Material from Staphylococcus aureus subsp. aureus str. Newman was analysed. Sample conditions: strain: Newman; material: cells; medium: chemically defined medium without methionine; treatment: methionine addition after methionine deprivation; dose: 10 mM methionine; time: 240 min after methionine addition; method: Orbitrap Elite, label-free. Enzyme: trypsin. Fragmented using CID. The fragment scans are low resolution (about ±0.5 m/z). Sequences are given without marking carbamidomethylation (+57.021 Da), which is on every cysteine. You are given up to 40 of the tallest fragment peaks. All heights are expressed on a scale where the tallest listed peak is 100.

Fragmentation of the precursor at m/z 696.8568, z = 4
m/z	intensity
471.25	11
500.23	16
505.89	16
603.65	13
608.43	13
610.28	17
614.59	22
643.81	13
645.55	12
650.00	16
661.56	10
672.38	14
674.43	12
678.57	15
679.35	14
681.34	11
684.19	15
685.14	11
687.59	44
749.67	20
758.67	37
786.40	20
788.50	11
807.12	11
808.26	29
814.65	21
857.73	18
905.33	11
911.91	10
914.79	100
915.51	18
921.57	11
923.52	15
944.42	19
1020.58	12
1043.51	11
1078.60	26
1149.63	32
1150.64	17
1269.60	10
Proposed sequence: STSFKDYDVLIHTAALVHNNSPQAR - high, 90%
Chemical formula: C122H190N36O39
Precursor mass error: -0.4 ppm
Explained intensity: 21%
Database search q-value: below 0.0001
Source protein: Capsular polysaccharide biosynthesis protein CapN (capN, A0A0H3KA18)
Protein positions: 41-65
Precursor neutral mass: 2783.398 Da
Order not shown by the fragments: S1-D8, H12-V17, N20-S21, P22-R25
Peak assignments: 471.25 -> y(4), 672.38 -> y(6), 786.40 -> y(7), 923.52 -> y(8), 758.67 -> y(14)++, 614.59 -> y(17)+++, 944.42 -> b(8), 1043.51 -> b(9), 1269.60 -> b(11)